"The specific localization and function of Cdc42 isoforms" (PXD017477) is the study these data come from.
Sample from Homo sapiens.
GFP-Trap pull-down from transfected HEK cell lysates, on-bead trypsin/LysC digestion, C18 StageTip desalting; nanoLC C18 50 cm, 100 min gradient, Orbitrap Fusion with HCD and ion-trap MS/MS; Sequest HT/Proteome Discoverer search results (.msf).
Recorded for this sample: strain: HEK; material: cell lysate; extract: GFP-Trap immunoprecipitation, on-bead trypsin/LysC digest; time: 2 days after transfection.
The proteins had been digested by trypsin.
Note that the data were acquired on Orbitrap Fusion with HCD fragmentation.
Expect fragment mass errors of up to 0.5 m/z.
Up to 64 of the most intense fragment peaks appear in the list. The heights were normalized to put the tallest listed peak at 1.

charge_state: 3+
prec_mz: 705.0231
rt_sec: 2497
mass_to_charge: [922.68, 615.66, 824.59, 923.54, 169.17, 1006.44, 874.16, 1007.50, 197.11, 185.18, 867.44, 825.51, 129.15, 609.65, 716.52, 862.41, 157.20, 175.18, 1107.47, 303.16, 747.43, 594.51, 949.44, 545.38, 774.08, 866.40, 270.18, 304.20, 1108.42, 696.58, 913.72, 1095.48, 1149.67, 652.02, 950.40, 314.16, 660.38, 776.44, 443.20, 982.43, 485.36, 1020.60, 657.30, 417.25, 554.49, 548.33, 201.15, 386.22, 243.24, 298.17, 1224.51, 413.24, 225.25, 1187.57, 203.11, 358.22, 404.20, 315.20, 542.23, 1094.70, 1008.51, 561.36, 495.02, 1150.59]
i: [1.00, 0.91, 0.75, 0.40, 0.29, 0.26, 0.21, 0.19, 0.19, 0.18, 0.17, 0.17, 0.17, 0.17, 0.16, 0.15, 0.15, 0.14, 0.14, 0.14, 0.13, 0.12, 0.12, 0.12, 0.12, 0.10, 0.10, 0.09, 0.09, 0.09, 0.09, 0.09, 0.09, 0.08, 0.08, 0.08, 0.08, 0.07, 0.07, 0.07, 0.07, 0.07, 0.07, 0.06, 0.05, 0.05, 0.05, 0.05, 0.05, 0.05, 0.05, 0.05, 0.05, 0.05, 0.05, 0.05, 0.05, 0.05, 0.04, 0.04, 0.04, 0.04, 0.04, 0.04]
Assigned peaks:
ion	m/z
a2 or y1-H2O	129.15
b2	157.20
y2-NH3	201.15
b3	270.18
y4-NH3	386.22
y6	561.36
y12 2+	594.51
y18 3+	615.66
y13 2+	652.02
y14 2+	716.52
y8	747.43
y15 2+	774.08
y16 2+	824.59
y17 2+	874.16
y18 2+	922.68
y12	1187.57
Call: VGIPVTDEN[Deamidated]GNRLGESANAAK - probable, 85%
Error: +1.3 ppm
Bond coverage: 10 of 20
Protein: Sideroflexin-1 (SFXN1, Q9H9B4)
Protein positions: 203-223
Species: Homo sapiens
Stretches of unproven order: V1-G2, G10-L13, G14-E15, S16-K21